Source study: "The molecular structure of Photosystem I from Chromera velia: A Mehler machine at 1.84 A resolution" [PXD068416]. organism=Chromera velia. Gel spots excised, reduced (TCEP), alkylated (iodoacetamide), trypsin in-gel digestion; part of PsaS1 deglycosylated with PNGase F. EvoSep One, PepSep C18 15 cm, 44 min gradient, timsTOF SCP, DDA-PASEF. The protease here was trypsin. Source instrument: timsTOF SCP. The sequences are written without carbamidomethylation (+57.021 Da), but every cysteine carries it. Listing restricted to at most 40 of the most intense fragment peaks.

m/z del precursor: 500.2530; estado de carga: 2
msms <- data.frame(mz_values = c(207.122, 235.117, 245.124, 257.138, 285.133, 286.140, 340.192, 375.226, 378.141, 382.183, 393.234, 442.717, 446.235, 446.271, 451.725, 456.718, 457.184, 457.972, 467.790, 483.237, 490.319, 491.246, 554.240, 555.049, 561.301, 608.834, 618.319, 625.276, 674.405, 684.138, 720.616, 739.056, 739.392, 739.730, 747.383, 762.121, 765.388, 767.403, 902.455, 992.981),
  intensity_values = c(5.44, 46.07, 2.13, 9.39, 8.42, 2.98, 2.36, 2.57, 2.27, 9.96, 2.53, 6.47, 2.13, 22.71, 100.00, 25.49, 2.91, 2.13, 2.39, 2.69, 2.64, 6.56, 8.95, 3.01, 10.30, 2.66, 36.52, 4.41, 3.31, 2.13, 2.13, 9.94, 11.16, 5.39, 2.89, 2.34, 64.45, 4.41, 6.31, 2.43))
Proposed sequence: PHFGDALSR
Confidence: 99%
Mods: none
Chemical formula: C44H66N14O13
Theoretical neutral mass: 998.4934 Da
Intensity explained: 78%
Bond coverage: 6 of 8
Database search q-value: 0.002
Observed mass: 998.491 Da
Cleavage: one end was not made by the enzyme
Ions assigned:
- a2, 207.122
- b2, 235.117
- y2-NH3, 245.124
- internal HF-CO, 257.138
- internal HF, 285.133
- b3, 382.183
- y8-H2O++, 442.717
- y4, 446.271
- y8++, 451.725
- internal HFGD, 457.184
- prec-H2O++, 491.246
- b5, 554.240
- y5, 561.301
- y6, 618.319
- b6, 625.276
- y7-H2O, 747.383
- y7, 765.388
- y8, 902.455